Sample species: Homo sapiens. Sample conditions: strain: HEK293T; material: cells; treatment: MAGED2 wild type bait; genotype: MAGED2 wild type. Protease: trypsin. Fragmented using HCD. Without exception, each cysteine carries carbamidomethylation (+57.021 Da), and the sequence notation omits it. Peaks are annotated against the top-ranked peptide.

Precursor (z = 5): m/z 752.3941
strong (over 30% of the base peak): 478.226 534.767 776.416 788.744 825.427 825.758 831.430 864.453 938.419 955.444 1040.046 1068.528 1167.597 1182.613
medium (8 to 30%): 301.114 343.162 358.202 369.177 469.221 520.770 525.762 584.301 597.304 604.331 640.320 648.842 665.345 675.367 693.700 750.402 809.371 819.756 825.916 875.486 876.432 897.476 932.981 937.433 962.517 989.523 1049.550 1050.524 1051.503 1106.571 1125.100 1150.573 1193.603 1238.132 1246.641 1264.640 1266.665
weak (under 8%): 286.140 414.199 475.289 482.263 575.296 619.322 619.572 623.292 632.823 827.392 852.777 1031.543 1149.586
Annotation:
475.29,y4
604.33,y5
675.37,y6
776.42,y7
875.49,y8
962.52,y9
1049.55,y10
1106.57,y11
1193.60,y12
597.30,y12++
1264.64,y13
632.82,y13++
825.92,y16++
876.43,y17++
932.98,y18++
989.52,y19++
1040.05,y20++
693.70,y20+++
1125.10,y22++
750.40,y22+++
1182.61,y23++
788.74,y23+++
1246.64,y24++
831.43,y24+++
864.45,y25+++
897.48,y26+++
640.32,b5
955.44,b7
478.23,b7++
1068.53,b8
534.77,b8++
1167.60,b9
584.30,b9++
1266.67,b10
1031.54,y10-H2O
1238.13,y24-NH3++
623.29,b5-NH3
809.37,b6-NH3
937.43,b7-H2O
938.42,b7-NH3
469.22,b7-H2O++
1050.52,b8-H2O
1051.50,b8-NH3
525.76,b8-H2O++
1149.59,b9-H2O
1150.57,b9-NH3
575.30,b9-H2O++
286.14,internal DGI
301.11,internal QDG
343.16,internal VQD
414.20,internal QDGI
Candidate peptides:
1. QLNHFWEIVVQDGITLITKEEASGSSVTAEEAKK (99%)
Modifications: none | Chemical formula: C166H265N43O56 | Calculated monoisotopic mass: 3756.9210 Da | Bonds covered: 22 of 33 | Taxon: Homo sapiens